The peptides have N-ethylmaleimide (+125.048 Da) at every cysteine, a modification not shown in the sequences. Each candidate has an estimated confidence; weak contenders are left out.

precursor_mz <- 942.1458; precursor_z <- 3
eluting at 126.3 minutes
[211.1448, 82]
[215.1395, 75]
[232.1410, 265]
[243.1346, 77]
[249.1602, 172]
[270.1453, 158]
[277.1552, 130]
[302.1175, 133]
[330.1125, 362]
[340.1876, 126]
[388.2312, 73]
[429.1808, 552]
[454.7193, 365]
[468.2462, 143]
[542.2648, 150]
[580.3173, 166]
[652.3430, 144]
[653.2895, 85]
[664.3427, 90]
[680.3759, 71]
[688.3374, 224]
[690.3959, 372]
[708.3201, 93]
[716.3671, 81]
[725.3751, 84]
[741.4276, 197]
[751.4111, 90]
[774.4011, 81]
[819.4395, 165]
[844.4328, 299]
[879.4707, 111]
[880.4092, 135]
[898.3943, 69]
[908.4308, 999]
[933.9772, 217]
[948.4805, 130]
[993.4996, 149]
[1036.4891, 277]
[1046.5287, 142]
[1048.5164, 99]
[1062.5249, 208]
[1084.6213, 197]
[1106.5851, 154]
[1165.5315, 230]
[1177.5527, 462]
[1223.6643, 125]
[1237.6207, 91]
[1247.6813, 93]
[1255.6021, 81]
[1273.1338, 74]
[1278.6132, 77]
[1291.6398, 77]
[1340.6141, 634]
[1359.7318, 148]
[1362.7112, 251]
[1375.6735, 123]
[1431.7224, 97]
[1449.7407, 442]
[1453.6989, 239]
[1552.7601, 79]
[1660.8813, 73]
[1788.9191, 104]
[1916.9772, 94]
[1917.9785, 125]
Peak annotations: 215.1395 (a2), 243.1346 (b2), 340.1876 (internal PLE), 388.2312 (y3), 454.7193 (y7^2), 468.2462 (internal PLEQ), 664.3427 (y5), 688.3374 (y11^2), 716.3671 (b12-H2O^2), 725.3751 (b12^2), 741.4276 (b6), 844.4328 (y7-CH4SO), 908.4308 (y7), 1036.4891 (y8), 1084.6213 (b9), 1165.5315 (y9), 1247.6813 (b10), 1278.6132 (y10), 1291.6398 (y21^2), 1362.7112 (b11), 1375.6735 (y11), 1431.7224 (b12-H2O), 1449.7407 (b12), 1788.9191 (b15), 1916.9772 (b16), 1917.9785 (b16+i)
Call: LEQTLRPFVYDSPLEQPM[Oxidation]FENVR
Conf.: probable, 90%
PTMs: oxidation on M18
Monoisotopic mass: 2823.3902 Da
Error: +9.0 ppm
Share of listed intensity explained: 43%
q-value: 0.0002
Organism: Drosophila melanogaster
Measured neutral mass: 2823.416 Da
Residues whose order the peaks leave open: L1-E2, Q3-R6, P7-V9, P17-M18, F19-E20, N21-R23

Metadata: The biological material was derived from Drosophila melanogaster. S2R+ cells depleted by dsRNA over 6 days, MG132 for 6 h before RIPA lysis; SILAC heavy/light lysates mixed 1:1, in-gel trypsin digestion, C18 StageTips; LC-MS/MS on Q Exactive Plus, MaxQuant quantification. Experimental condition: strain: S2R+; material: cells; silac mix: Hakai knockdown (heavy) vs lacZ control knockdown (light), forward. The protease used was trypsin. Instrument: Q Exactive Plus (fragmentation by HCD).